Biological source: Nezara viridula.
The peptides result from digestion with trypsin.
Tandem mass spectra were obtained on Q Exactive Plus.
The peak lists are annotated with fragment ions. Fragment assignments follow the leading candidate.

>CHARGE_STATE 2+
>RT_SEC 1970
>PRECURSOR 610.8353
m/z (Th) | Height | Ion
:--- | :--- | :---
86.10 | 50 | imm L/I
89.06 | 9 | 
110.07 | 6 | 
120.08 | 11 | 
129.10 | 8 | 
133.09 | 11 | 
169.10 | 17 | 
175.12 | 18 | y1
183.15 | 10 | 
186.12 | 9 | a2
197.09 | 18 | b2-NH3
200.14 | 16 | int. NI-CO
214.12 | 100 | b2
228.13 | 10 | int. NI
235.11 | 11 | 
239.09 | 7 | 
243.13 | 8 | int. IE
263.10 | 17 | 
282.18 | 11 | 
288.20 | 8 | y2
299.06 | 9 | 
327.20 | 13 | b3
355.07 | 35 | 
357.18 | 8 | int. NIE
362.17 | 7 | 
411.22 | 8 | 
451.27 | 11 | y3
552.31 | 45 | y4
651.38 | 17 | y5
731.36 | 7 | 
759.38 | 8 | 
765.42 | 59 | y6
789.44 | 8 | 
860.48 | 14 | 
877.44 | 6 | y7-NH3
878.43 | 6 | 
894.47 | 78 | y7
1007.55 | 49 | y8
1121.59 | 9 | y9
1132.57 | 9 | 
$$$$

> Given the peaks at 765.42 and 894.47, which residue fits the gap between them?
The spacing comes out at 129.05. That corresponds to glutamate (E), residue mass 129.04.

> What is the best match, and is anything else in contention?
1) VNIENVTYLR - 99%